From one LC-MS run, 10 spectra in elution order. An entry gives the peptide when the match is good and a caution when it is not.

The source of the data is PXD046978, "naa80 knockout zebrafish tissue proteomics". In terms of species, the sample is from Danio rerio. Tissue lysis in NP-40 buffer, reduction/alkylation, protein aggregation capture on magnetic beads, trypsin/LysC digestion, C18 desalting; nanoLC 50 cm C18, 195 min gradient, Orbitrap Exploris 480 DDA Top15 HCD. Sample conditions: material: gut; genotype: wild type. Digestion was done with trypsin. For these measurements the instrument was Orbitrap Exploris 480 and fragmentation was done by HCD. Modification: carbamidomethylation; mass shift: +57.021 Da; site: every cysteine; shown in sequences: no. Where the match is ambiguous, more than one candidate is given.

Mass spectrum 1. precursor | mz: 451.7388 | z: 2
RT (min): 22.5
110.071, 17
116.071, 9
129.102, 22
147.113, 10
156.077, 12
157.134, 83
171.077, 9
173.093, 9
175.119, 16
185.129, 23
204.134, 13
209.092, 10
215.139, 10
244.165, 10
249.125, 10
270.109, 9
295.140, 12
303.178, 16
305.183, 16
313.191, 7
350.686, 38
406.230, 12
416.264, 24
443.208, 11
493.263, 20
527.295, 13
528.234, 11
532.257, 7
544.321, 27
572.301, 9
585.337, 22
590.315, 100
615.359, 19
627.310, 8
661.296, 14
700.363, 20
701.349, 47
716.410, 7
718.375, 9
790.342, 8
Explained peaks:
175.119	y1 +R
303.178	y2 +Q
416.264	y3 +I
544.321	y4 +Q
615.359	y5 +A
716.410	y6 +T
527.295	y4-NH3
270.109	b3-H2O
Candidate peptides:
#1 EGTAQIQR - 0.99
Elemental formula: C36H63N13O14
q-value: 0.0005
Taxon: Danio rerio
Precursor neutral mass: 901.463 Da
Specificity: one end was not made by the enzyme
Residues the ladder does not order: E1-G2

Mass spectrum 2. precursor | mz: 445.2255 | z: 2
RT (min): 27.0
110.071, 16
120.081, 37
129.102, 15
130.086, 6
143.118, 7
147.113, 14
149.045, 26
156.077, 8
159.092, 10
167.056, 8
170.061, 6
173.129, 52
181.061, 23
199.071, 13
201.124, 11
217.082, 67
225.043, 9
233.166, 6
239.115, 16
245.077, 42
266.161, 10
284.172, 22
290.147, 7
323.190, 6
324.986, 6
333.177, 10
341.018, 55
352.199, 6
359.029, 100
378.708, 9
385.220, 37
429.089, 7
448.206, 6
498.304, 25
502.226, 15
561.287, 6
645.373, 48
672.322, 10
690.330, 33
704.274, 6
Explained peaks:
147.113	y1 +K
284.172	y2 +H
385.220	y3 +T
498.304	y4 +I
645.373	y5 +F
323.190	y5++
245.077	b2 +DE
129.102	y1-H2O
130.086	y1-NH3
266.161	y2-H2O
378.708	y6-H2O++
217.082	a2
239.115	internal TH
352.199	internal ITH
110.071	immonium H
120.081	immonium F
Candidate peptides:
#1 DEFITHK - 0.99
Elemental formula: C40H60N10O13
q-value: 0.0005
Taxon: Danio rerio
Precursor neutral mass: 888.436 Da
Specificity: one end was not made by the enzyme
Residues the ladder does not order: D1-E2

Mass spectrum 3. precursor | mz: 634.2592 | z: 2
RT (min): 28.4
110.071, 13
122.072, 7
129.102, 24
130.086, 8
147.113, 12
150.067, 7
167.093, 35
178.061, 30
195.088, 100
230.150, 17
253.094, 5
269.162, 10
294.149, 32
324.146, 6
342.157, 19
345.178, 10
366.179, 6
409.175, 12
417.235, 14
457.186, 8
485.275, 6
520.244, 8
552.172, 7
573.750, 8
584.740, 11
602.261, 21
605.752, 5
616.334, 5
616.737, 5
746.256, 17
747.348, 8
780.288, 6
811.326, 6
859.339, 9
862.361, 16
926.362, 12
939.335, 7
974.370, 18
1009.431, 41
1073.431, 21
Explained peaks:
147.113	y1 +K
294.149	y2 +M(+15.99)
409.175	y3 +D
811.326	y6 +CEI
926.362	y7 +D
1073.431	y8 +F
605.752	y9++ +H
195.088	b2 +GH
342.157	b3 +F
457.186	b4 +D
746.256	b6 +CE
859.339	b7 +I
974.370	b8 +D
129.102	y1-H2O
130.086	y1-NH3
230.150	y2-CH4SO
345.178	y3-CH4SO
862.361	y7-CH4SO
1009.431	y8-CH4SO
573.750	y9-CH4SO++
324.146	b3-H2O
167.093	a2
602.261	precursor-CH4SO++
110.071	immonium H
Candidate peptides:
#1 GHFDCEIDM(+15.99)K - 0.99
Elemental formula: C52H78N14O19S2
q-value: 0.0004
Taxon: Danio rerio
Precursor neutral mass: 1266.504 Da
Specificity: one end was not made by the enzyme
Residues the ladder does not order: C5-E6

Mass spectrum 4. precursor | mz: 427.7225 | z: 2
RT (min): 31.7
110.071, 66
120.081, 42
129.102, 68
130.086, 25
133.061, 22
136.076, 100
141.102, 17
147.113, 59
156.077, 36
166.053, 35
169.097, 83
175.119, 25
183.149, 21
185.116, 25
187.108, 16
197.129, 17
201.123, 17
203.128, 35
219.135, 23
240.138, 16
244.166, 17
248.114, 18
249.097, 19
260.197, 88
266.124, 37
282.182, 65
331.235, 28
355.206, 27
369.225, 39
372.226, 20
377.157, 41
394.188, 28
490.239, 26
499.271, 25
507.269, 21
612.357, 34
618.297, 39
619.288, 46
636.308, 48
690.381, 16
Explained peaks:
219.135	y2 +LS
266.124	b2 +QH
394.188	b3 +Q
507.269	b4 +L
636.308	b5 +E
201.123	y2-H2O
248.114	b2-H2O
249.097	b2-NH3
377.157	b3-NH3
490.239	b4-NH3
618.297	b5-H2O
619.288	b5-NH3
110.071	immonium H
Candidate peptides:
#1 QHQLELS - 0.95
Elemental formula: C36H59N11O13
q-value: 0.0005
Taxon: Danio rerio
Precursor neutral mass: 853.430 Da
Specificity: one end was not made by the enzyme
Residues the ladder does not order: Q1-H2, L6-S7

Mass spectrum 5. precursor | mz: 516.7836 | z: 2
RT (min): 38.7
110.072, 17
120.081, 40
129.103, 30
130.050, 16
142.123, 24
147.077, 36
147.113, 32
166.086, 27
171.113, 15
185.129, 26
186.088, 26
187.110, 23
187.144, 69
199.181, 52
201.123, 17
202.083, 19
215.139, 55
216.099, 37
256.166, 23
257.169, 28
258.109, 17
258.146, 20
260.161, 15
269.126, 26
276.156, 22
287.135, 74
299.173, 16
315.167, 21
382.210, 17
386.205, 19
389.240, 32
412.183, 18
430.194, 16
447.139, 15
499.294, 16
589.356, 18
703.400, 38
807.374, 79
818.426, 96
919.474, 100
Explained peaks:
147.113	y1 +K
276.156	y2 +E
389.240	y3 +I
589.356	y5 +SL
703.400	y6 +N
818.426	y7 +D
919.474	y8 +T
215.139	b2 +LT
129.103	y1-H2O
258.146	y2-H2O
187.144	a2
315.167	internal NSL
430.194	internal DNSL
Candidate peptides:
#1 LTDNSLIEK - 0.99
Elemental formula: C44H77N11O17
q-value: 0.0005
Taxon: Danio rerio
Precursor neutral mass: 1031.553 Da
Specificity: one end was not made by the enzyme
Residues the ladder does not order: S5-L6

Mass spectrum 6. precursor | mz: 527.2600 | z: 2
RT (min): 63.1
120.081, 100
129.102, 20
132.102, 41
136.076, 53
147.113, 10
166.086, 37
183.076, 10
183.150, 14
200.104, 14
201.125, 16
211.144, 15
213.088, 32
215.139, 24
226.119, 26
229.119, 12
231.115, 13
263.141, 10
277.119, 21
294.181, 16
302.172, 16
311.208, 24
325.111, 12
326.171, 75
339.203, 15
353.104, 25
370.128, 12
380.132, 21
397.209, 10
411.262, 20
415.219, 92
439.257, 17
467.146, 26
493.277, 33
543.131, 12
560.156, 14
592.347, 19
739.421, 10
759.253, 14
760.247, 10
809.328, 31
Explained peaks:
132.102	y1 +L
809.328	b7
136.076	immonium Y
Candidate peptides:
#1 GKSEYEDIL - 0.45
Precursor neutral mass: 1052.505 Da

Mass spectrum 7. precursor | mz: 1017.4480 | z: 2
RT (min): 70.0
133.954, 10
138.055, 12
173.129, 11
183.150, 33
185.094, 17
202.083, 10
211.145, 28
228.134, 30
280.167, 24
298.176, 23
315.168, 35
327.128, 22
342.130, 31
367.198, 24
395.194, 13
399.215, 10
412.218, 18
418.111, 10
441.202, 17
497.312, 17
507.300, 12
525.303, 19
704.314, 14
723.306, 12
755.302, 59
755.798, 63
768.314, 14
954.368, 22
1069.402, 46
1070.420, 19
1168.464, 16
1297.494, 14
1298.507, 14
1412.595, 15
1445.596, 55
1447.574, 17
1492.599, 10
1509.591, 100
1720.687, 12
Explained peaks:
768.314	y6
954.368	y8 +AD
1069.402	y9 +D
1168.464	y10 +V
1297.494	y11 +E
1509.591	y13 +PD
755.302	y13++
228.134	b2 +LN
315.168	b3 +S
412.218	b4 +P
525.303	b5 +L
704.314	y6-CH4SO
1445.596	y13-CH4SO
395.194	b4-NH3
507.300	b5-H2O
497.312	a5
183.150	internal PL-CO
185.094	internal SP
202.083	internal NS
211.145	internal PL
280.167	internal SPL-H2O
298.176	internal SPL
342.130	internal PDE
441.202	internal PDEV
755.798	y13++ isotope
1298.507	y11 isotope
Candidate peptides:
#1 LNSPLPDEVDADSM(+15.99)EEEK - 0.99
Elemental formula: C83H132N20O37S
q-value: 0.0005
Taxon: Danio rerio
Precursor neutral mass: 2032.881 Da
Specificity: one end was not made by the enzyme
Residues the ladder does not order: L1-N2, P6-D7, A11-D12, S13-K18

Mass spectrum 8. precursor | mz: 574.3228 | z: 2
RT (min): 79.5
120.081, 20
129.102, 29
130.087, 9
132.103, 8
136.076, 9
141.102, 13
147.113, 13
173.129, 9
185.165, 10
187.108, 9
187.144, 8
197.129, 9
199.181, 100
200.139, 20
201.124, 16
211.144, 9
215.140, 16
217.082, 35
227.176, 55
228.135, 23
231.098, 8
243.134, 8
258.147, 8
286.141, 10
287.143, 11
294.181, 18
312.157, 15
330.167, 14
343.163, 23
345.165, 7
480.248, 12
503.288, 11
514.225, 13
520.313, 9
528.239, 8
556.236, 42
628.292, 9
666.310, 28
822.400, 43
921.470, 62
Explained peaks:
147.113	y1 +K
294.181	y2 +F
480.248	y4 +AD
666.310	y6 +GE
822.400	y8 +GV
921.470	y9 +V
227.176	b2 +II
129.102	y1-H2O
130.087	y1-NH3
199.181	a2
286.141	internal VGE
343.163	internal GVGE
120.081	immonium F
Candidate peptides:
#1 IIVGVGEADFK - 0.99
Elemental formula: C53H86N12O16
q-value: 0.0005
Taxon: Danio rerio
Precursor neutral mass: 1146.631 Da
Specificity: one end was not made by the enzyme
Residues the ladder does not order: G4-V5, G6-E7, A8-D9

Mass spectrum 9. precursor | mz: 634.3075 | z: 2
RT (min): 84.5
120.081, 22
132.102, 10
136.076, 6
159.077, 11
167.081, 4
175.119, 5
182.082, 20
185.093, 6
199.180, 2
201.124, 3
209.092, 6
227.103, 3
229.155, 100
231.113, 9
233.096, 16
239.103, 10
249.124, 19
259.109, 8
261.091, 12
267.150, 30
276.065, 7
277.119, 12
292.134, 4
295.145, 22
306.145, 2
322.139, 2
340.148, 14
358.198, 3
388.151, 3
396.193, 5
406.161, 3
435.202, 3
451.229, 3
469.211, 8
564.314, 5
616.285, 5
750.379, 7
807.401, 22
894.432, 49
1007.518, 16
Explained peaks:
175.119	y1 +R
451.229	y3 +FE
564.314	y4 +L
750.379	y6 +GE
807.401	y7 +G
894.432	y8 +S
1007.518	y9 +I
261.091	b2 +EM
233.096	a2
120.081	immonium F
Candidate peptides:
#1 EMISGGELFER - 0.99
Elemental formula: C54H86N14O19S
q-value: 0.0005
Taxon: Danio rerio
Precursor neutral mass: 1266.600 Da
Specificity: one end was not made by the enzyme
Residues the ladder does not order: E1-M2, G6-E7, F9-E10

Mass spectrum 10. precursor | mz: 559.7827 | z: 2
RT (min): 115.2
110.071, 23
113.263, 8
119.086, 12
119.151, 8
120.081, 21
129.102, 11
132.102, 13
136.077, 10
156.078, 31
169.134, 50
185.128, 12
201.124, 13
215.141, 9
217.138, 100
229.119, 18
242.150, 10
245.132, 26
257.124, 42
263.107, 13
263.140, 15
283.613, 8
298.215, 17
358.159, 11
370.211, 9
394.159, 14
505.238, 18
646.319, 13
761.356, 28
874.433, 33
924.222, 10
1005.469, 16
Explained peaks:
156.078	y1 +H
257.124	y2 +T
370.211	y3 +I
646.319	y5 +EF
761.356	y6 +D
874.433	y7 +L
1005.469	y8 +M
245.132	b2 +IM
217.138	a2
201.124	internal LD-CO
215.141	internal IT
229.119	internal LD
358.159	internal LDE
110.071	immonium H
120.081	immonium F
Candidate peptides:
#1 IMLDEFITH - 0.99
Elemental formula: C51H79N11O15S
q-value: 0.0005
Taxon: Danio rerio
Precursor neutral mass: 1117.551 Da
Specificity: one end was not made by the enzyme
Residues the ladder does not order: E5-F6